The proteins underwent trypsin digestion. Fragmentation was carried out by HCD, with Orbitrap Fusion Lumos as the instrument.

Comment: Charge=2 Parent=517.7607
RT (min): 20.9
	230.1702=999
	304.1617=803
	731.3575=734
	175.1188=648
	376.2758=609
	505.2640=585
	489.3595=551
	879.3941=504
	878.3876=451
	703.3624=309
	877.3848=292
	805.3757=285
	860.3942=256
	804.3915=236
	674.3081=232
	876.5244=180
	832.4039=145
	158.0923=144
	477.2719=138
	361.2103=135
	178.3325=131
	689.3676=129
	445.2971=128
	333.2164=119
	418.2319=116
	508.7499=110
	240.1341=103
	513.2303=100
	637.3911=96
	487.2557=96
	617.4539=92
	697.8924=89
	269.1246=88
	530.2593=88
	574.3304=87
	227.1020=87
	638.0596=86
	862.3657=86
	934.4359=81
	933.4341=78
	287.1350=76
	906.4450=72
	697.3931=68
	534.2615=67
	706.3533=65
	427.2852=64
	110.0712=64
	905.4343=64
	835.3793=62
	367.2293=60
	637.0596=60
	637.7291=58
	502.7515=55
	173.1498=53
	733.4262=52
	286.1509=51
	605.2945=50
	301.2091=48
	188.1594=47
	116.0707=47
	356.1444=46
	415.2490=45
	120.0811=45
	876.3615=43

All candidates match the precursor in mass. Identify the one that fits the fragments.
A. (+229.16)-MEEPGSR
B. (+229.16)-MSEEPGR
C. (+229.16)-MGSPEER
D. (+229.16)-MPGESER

The peptide is (+229.16)-MGSPEER (C).

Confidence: 95%
Labelled peaks:
  230.1702 whole tag
  304.1617 y_2
  731.3575 b_5
  175.1188 y_1
  505.2640 b_3
  703.3624 a_5
  860.3942 b_6
  674.3081 y_6
  832.4039 a_6
  158.0923 y_1-NH3
  477.2719 a_3
  361.2103 b_1
  333.2164 a_1
  418.2319 b_2
  508.7499 precursor-H2O²⁺
  513.2303 y_4-NH3
  487.2557 b_3-H2O
  530.2593 y_4
  287.1350 y_2-NH3
  286.1509 y_2-H2O
  356.1444 int PEE